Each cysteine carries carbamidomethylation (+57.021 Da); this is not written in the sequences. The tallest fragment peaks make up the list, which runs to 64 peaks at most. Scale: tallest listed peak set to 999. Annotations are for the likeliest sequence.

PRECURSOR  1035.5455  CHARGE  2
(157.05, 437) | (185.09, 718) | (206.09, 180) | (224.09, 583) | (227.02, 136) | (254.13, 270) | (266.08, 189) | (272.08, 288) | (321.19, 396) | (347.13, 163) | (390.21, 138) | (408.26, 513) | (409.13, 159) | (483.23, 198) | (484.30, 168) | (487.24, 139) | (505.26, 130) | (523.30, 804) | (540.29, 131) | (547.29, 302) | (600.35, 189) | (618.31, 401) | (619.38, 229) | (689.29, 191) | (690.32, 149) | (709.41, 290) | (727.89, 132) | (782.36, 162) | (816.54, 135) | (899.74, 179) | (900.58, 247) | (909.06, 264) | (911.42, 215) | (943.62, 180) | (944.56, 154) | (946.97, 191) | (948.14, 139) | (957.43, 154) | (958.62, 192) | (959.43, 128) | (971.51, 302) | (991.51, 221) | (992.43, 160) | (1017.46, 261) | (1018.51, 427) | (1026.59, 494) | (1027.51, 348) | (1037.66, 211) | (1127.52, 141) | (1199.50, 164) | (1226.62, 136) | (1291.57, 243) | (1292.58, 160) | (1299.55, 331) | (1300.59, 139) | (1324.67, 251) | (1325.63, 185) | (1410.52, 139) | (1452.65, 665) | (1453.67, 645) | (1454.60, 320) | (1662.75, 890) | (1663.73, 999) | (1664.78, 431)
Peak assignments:
a2: 157.05
b2: 185.09
y2: 254.13
b3: 272.08
b4-H2O: 390.21
b4: 408.26
b4 iso1: 409.13
y4: 483.23
b5-H2O: 487.24
b5: 505.26
b6-H2O: 600.35
b6: 618.31
y6: 782.36
b16++: 909.06
y7: 911.42
y16++ or b9: 943.62
b17++: 958.62
p-H2O++: 1026.59
y9: 1127.52
y10: 1226.62
y12: 1452.65
y12 iso1: 1453.67
y14: 1662.75
y14 iso1: 1663.73
Proposed peptide: SPSK[Label:13C(6)15N(2)]PLPEVTDEYK[Label:13C(6)15N(2)]NDVK[Label:13C(6)15N(2)]
Reliability: very high, 99%
Formula: C72[13C]18H144N16[15N]6O32
Calculated monoisotopic mass: 2069.0743 Da
Error: +1.0 ppm
Intensity explained: 47%
Cleavages seen: 12 of 17
Protein match: Lupus La protein (SSB, P05455)
Position in protein: 92-109
Taxon: Homo sapiens
Residues whose order the peaks leave open: S1-P2, P7-E8, T10-D11, Y13-K14, N15-D16

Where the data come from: The sample derives from Homo sapiens. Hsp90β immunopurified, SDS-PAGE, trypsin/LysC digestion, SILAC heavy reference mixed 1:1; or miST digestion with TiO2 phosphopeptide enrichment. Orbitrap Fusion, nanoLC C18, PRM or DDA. Instrument | Orbitrap Fusion. Fragments were measured at unit resolution, so match them within 0.5 m/z.